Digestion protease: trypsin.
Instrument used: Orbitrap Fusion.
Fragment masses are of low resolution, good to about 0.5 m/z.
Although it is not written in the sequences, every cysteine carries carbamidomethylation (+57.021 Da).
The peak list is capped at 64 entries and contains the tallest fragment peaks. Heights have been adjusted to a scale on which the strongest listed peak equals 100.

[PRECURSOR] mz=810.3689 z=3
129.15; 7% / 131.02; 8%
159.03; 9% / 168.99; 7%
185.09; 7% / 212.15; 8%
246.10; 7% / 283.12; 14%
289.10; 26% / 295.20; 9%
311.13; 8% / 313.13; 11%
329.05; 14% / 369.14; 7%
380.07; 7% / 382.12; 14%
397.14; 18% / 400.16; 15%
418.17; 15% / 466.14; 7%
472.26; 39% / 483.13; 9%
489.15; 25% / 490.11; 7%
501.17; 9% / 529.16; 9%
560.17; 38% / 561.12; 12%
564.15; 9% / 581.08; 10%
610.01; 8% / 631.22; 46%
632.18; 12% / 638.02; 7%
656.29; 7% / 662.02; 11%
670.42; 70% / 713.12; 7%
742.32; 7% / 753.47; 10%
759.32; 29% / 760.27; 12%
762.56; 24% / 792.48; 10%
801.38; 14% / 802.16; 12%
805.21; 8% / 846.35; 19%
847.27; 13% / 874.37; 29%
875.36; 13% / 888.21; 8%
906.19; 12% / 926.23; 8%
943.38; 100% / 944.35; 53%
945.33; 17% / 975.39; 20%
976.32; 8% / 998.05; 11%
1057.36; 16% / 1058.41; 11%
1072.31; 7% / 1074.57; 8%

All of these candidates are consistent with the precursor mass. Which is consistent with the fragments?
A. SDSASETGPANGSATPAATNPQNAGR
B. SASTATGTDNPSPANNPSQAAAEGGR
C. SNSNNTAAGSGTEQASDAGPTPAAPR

Choice B, SASTATGTDNPSPANNPSQAAAEGGR.

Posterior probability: 0.99
Annotated peaks: 131.02: a2, 159.03: b2, 246.10: b3, 289.10: y3, 329.05: b4-18, 380.07: y8^2, 400.16: b5-18 or y4-18, 418.17: y4 or b5, 472.26: y10^2, 489.15: y5, 490.11: y5 13C, 501.17: b6-18, 529.16: y11^2, 560.17: y6, 561.12: y6 13C, 631.22: y7, 632.18: y7 13C, 670.42: y14^2, 742.32: y8-17, 753.47: y16-18^2, 759.32: y8, 760.27: y8 13C, 762.56: y16^2, 792.48: b17^2, 846.35: y9, 847.27: y9 13C, 888.21: b10-18, 906.19: b10, 943.38: y10, 944.35: y10 13C, 975.39: a11, 1057.36: y11, 1058.41: y11 13C, 1072.31: b12-18